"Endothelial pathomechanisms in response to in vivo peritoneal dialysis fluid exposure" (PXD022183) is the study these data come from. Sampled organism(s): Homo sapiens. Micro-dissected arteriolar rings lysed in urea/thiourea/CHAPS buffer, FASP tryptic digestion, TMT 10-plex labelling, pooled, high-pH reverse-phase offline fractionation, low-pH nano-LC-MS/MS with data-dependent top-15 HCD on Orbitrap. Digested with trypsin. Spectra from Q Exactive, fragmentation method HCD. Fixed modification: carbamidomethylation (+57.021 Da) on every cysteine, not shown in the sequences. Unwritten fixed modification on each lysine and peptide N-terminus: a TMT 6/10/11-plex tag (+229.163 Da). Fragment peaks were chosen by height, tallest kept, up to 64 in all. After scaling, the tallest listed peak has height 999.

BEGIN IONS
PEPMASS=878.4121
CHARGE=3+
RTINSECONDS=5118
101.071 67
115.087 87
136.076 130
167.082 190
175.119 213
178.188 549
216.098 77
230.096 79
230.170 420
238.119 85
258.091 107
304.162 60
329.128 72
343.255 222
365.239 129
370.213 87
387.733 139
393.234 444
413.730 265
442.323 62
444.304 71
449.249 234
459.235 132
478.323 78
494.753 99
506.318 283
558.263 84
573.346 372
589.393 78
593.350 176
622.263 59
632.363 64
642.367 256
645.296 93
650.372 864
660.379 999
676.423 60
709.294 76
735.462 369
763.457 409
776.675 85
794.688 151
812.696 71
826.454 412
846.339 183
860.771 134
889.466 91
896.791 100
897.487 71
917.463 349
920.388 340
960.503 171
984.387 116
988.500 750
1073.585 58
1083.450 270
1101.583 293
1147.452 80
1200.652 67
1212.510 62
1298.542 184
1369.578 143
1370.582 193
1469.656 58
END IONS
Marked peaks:
ion	m/z
y1	175.119
y2	304.162
y5	622.263
y6	709.294
y8	984.387
y9	1147.452
b1	343.255
b2	444.304
b3	573.346
b4	660.379
b6	917.463
b7	988.500
b8	1101.583
b9	1200.652
y5-CH4SO	558.263
y6-CH4SO	645.296
y8-CH4SO	920.388
y9-CH4SO	1083.450
y11-CH4SO	1298.542
y12-CH4SO	1369.578
b4-H2O	642.367
a6	889.466
a7	960.503
a8	1073.585
internal PCA	329.128
imm. Q	101.071
imm. Y	136.076
tag ion	230.170
y12-CH4SO 13C	1370.582
ID: LTESPCALVASQYGW[Dioxidation]SGNM[Oxidation]ER (prob. 90%)
Modified residues: dioxidation on W15 and oxidation on M19 | Formula: C108[13C]4H174N29[15N]O39S2 | Calculated monoisotopic mass: 2632.2100 Da | Error: +1.7 ppm | Explained intensity: 49% | Cleavages seen: 14 of 20 | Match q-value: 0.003 | Source protein: Endoplasmin (HSP90B1, P14625) | Location: 640-660 | Taxon: Homo sapiens | Residues the ladder does not order: P5-C6, A10-Q12, G14-W15, G17-M19